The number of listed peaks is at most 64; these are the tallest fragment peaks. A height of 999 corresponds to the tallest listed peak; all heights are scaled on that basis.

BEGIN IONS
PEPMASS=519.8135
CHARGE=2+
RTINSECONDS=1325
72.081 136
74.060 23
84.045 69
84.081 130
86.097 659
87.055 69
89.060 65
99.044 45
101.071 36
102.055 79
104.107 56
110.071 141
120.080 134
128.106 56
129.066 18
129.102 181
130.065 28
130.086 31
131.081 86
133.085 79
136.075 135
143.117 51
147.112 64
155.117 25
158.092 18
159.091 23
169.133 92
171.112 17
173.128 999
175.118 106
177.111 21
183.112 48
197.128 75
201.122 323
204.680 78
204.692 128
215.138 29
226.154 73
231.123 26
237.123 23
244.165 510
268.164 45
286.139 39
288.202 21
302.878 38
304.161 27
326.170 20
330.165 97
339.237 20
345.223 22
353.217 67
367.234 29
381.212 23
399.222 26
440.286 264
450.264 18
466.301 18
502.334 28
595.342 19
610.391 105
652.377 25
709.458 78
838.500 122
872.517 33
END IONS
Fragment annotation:
mz,ion
147.112,y1 +K
244.165,y2 +P
440.286,y4 +PV
610.391,y6 +GI
709.458,y7 +V
838.500,y8 +E
201.122,b2 +SI
330.165,b3 +E
129.102,y1-H2O
130.086,y1-NH3
226.154,y2-H2O
183.112,b2-H2O
173.128,a2
143.117,internal GI-CO
169.133,internal PV-CO
171.112,internal GI
197.128,internal PV
268.164,internal GIP
286.139,internal EVG
367.234,internal VGIP
399.222,internal IEVG
72.081,immonium V
84.045,immonium E-H2O
84.081,immonium K-NH3
86.097,immonium L/I
102.055,immonium E
Best hit: SIEVGIPVPK [firm]
Molecular formula: C48H83N11O14
Mass error: +0.3 ppm
Matched intensity: 70%
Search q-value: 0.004
Protein match: Methylcrotonoyl-CoA carboxylase subunit alpha, mitochondrial (Mccc1, Q99MR8)
Residues: 622-631
Observed mass: 1037.612 Da
Cleavage: one end was not made by the enzyme
Stretches of unproven order: S1-I2, G5-I6, P7-V8

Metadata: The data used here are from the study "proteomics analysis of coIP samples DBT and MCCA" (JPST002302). The origin of the sample is Mus musculus. Recorded for this sample: genotype: wild type; treatment: anti-MCCA antibody pull-down. Proteins were cut into peptides with trypsin. Instrument and fragmentation method: Q Exactive, HCD.